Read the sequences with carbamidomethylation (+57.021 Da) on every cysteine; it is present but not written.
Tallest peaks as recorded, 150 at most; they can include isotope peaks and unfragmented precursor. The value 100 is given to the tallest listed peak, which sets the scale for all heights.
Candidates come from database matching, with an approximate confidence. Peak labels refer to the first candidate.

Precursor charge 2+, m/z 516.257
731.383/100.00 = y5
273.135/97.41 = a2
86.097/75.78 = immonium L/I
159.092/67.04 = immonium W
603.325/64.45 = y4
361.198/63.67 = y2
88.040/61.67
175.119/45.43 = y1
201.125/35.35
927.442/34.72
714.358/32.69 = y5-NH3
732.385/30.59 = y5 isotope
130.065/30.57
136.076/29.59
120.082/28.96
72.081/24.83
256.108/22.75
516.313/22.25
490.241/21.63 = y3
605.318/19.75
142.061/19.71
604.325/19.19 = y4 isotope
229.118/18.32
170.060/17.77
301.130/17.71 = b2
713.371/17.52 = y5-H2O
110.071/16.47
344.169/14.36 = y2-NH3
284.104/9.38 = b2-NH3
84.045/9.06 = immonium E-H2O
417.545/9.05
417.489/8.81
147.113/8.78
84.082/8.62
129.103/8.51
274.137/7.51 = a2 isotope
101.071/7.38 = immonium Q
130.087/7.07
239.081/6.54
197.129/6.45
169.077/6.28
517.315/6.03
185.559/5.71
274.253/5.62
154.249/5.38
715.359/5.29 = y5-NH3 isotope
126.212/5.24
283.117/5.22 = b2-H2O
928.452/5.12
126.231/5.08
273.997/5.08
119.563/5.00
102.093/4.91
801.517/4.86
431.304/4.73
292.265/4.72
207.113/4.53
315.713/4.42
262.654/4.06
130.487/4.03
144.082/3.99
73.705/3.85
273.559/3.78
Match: NWQLEWR
Confidence in the match: 99%
Elemental formula: C48H66N14O12 | Explained intensity: 56% | Cleavages seen: 5 of 6 | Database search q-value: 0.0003 | From protein: Tiggrin (Tig, Q9VMD9) | Position in protein: 927-933

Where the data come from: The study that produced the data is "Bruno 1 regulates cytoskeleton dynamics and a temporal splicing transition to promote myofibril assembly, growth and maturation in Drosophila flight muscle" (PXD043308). Sample organism: Drosophila melanogaster. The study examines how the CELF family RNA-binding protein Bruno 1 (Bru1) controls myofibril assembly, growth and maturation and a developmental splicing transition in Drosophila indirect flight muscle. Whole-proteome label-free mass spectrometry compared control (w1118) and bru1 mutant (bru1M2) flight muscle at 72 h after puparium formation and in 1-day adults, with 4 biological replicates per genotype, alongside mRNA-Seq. Conditions of this sample: material: flight muscle. Proteolytic enzyme: trypsin. The mass spectrometer used was Q Exactive HF, with HCD as the fragmentation method.